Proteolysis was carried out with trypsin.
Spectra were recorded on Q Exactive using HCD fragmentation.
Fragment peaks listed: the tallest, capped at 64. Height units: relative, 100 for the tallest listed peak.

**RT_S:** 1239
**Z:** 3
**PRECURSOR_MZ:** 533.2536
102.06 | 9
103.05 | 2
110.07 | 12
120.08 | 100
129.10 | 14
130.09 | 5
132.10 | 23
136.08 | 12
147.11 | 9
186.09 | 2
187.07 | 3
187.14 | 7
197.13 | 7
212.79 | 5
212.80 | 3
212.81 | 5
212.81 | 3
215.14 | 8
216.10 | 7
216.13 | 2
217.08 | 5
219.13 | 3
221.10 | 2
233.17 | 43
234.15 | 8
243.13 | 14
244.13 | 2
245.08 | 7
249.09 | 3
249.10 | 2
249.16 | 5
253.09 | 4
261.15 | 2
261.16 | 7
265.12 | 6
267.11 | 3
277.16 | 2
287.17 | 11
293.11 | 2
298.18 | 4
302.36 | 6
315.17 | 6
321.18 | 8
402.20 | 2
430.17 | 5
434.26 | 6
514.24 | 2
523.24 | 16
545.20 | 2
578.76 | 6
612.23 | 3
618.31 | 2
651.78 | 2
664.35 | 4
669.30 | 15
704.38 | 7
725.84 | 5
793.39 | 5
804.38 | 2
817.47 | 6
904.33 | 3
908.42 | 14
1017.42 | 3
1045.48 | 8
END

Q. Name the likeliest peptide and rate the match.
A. FLYEHDETELSSK - confident, 99%

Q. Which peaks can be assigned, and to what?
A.
- 120.08: Imm-F
- 233.17: a2
- 523.24: y9^2
- 669.30: y11^2
- 243.13: int EL
- 129.10: y1-H2O
- 908.42: y8
- 110.07: Imm-H
- 136.08: Imm-Y
- 147.11: y1
- 102.06: Imm-E
- 215.14: int EL-CO
- 321.18: y3
- 234.15: y2
- 1045.48: y9
- 245.08: int DE
- 261.16: b2
- 434.26: y4
- 578.76: y10-H2O^2
- 265.12: int YE-CO
- 130.09: y1-NH3
- 793.39: y7
- 725.84: y12^2
- 249.16: int LY-CO
- 217.08: int DE-CO
- 430.17: int YEH
- 253.09: int HD
- 664.35: y6
- 267.11: int EH
- 216.13: y2-H2O
- 545.20: int YEHD
- 514.24: y9-H2O^2
- 293.11: int YE
- 249.10: int EH-H2O
- 277.16: int LY

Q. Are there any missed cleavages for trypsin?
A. None present.

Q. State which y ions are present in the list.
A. y1, y2, y3, y4, y6, y7, y8, y9, y11 and y12.